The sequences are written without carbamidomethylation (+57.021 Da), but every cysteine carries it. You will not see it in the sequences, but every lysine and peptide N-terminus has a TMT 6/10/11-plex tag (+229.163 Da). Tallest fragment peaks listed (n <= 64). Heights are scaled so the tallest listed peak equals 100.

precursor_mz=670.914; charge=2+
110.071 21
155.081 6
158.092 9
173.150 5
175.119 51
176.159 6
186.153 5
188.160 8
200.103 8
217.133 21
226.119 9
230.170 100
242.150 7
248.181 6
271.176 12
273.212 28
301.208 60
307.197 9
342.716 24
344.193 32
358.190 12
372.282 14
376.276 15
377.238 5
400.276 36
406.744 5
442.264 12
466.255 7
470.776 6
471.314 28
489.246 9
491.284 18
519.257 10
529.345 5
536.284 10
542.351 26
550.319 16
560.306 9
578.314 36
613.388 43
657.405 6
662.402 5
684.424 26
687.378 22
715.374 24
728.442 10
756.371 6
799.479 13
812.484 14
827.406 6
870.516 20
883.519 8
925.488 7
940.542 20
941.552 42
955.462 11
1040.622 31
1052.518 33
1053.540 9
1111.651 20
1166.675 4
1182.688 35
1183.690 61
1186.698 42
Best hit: AVAAAAQAGLLR - firm
Formula: C56[13C]4H106N17[15N]O16
Matched intensity: 51%
Protein match: Secretory carrier-associated membrane protein 2 (Scamp2, Q9ERN0)
Taxon: Mus musculus
Peak labels:
110.071 21 unassigned
155.081 6 unassigned
158.092 9 y1-NH3+
173.150 5 unassigned
175.119 51 y1+
176.159 6 unassigned
186.153 5 unassigned
188.160 8 unassigned
200.103 8 int. AQ
217.133 21 unassigned
226.119 9 unassigned
230.170 100 intact tag
242.150 7 int. VAA
248.181 6 unassigned
271.176 12 y2-NH3+
273.212 28 a1+
301.208 60 b1+
307.197 9 unassigned
342.716 24 unassigned
344.193 32 unassigned
358.190 12 unassigned
372.282 14 a2+
376.276 15 unassigned
377.238 5 unassigned
400.276 36 b2+
406.744 5 unassigned
442.264 12 unassigned
466.255 7 unassigned
470.776 6 unassigned
471.314 28 b3+
489.246 9 unassigned
491.284 18 unassigned
519.257 10 unassigned
529.345 5 y5+
536.284 10 unassigned
542.351 26 b4+
550.319 16 unassigned
560.306 9 unassigned
578.314 36 unassigned
613.388 43 b5+
657.405 6 y6+
662.402 5 p-NH3++
684.424 26 b6+
687.378 22 unassigned
715.374 24 unassigned
728.442 10 y7+
756.371 6 unassigned
799.479 13 y8+
812.484 14 b7+
827.406 6 unassigned
870.516 20 y9+
883.519 8 b8+
925.488 7 unassigned
940.542 20 b9+
941.552 42 y10+
955.462 11 unassigned
1040.622 31 y11+
1052.518 33 unassigned
1053.540 9 unassigned
1111.651 20 unassigned
1166.675 4 unassigned
1182.688 35 unassigned
1183.690 61 unassigned
1186.698 42 unassigned
Looks chimeric with: FNSHPFPGAAGYPTYR, charge 3, m/z 671.01; its peaks: 491.284 b2+; 536.284 y4+; 578.314 b3+; 715.374 b4+; 756.371 y6+; 827.406 y7+; 955.462 y9+; 1052.518 y10+

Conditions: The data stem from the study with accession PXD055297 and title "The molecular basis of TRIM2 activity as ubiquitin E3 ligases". The study's record names Homo sapiens and Mus musculus. Protein digestion was performed with trypsin. The spectra were recorded with HCD fragmentation.